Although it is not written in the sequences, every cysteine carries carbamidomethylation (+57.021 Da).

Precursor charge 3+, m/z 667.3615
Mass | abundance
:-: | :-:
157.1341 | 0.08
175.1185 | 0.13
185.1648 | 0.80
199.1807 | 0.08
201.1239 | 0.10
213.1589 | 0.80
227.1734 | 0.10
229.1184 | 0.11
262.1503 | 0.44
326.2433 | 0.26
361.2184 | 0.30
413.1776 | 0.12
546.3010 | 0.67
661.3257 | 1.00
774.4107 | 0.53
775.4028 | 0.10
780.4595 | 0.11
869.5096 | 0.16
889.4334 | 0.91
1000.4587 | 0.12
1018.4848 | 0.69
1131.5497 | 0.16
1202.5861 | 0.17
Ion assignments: 661.3257 (y6); 889.4334 (y8); 185.1648 (a2); 213.1589 (b2); 1018.4848 (y9); 546.3010 (y5); 774.4107 (y7); 262.1503 (y2); 361.2184 (y3); 326.2433 (b3); 1202.5861 (y11); 1131.5497 (y10); 869.5096 (b10); 175.1185 (y1); 1000.4587 (y9-H2O); 229.1184 (internal DL); 780.4595 (b9-H2O); 201.1239 (internal LS); 227.1734 (internal LL); 199.1807 (internal LL-CO)
Candidate: IVLLSGGSAALEDLDNAVSR [99%]
Mods: none | Chemical formula: C85H146N24O31 | Calculated monoisotopic mass: 1999.0586 Da | Mass error: +2.0 ppm | Intensity explained: 96% | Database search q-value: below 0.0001 | Source protein: Nucleotide-diphosphate-sugar epimerase/NmrA family protein (RAM_10215, A0A9R0NTT0) | Species: Amycolatopsis mediterranei | Neutral mass: 1999.063 Da | Residues the ladder does not order: I1-V2, L4-A9, N16-A17

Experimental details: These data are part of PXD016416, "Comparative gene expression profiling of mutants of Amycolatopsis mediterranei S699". Biological source: Amycolatopsis mediterranei S699. Protease used: trypsin. These spectra were measured on Q Exactive.